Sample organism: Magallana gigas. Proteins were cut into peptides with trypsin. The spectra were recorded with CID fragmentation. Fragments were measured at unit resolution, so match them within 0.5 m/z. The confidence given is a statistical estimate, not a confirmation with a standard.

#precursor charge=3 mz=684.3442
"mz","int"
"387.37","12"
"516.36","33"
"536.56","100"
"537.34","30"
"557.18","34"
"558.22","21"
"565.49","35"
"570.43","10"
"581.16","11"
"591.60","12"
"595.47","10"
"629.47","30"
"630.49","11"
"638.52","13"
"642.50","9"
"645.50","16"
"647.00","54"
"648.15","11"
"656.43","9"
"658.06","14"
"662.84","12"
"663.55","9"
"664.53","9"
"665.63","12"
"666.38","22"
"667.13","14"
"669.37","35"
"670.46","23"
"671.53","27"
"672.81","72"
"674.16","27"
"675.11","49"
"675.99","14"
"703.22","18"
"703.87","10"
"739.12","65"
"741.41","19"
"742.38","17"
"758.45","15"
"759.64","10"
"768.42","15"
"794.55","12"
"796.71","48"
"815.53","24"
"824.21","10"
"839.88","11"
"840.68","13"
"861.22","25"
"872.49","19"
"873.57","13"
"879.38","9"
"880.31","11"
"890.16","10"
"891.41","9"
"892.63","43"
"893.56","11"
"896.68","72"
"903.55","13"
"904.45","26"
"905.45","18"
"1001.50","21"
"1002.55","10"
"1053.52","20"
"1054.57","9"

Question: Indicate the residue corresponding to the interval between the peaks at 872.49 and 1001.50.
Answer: The peaks are 129.01 apart, matching glutamate (E) with residue mass 129.04.

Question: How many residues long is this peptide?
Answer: 17 residues in total.

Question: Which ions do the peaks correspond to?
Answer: y_3 (387.37), y_4 (516.36), b_5-H2O (557.18), y_9++ (565.49), y_5 (629.47), y_5 13C (630.49), y_10++ (647.00), y_12++ (739.12), b_7-H2O or y_6-NH3 (741.41), y_6 (758.45), b_13++ (768.42), y_13++ (796.71), y_14++ (861.22), y_7 (872.49), y_7 13C (873.57), y_15++ (896.68), y_8 (1001.50), y_8 13C (1002.55)

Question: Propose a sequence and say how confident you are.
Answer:
  QMAEDLAYKENEIEVLR, almost certain